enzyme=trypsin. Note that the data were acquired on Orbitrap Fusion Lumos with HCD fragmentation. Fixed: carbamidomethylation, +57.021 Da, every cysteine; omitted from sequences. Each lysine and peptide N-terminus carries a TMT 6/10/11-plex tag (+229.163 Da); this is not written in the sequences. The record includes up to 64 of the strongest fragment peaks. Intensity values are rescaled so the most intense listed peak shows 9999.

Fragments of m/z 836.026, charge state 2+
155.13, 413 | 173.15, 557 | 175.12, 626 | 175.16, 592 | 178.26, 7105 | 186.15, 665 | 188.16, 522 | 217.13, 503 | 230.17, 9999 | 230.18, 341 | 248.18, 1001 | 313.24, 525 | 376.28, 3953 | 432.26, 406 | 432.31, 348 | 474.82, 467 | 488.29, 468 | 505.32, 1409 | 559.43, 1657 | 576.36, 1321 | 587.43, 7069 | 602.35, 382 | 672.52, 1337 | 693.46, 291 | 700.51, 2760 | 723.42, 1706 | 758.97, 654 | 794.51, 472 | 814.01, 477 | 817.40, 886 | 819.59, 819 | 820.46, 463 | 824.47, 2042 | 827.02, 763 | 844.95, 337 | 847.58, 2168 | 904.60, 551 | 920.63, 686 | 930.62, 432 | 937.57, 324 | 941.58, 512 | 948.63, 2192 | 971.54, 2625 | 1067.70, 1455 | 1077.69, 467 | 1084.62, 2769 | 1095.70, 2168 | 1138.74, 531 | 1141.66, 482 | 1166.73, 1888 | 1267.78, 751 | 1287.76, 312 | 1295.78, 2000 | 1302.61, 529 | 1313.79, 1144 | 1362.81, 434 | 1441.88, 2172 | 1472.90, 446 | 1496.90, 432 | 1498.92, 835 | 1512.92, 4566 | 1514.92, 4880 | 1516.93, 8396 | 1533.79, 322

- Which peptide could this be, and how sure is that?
  KIFTFAEK
Match probability: 99%

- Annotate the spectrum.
  230.17,whole tag
376.28,y1
474.82,b4++
488.29,y2-NH3
505.32,y2
559.43,a1
576.36,y3
587.43,b1
672.52,a2
700.51,b2
723.42,y4
819.59,a3
824.47,y5
827.02,parent-H2O++
847.58,b3
920.63,a4
930.62,b4-H2O
948.63,b4
971.54,y6
1067.70,a5
1077.69,b5-H2O
1084.62,y7
1095.70,b5
1138.74,a6
1166.73,b6
1267.78,a7
1295.78,b7

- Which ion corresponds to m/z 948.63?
  The identity of the m/z 948.63 peak is b4: the first 4 residues (KIFT), charge 1+.

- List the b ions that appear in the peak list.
  b1, b2, b3, b4, b5, b6 and b7.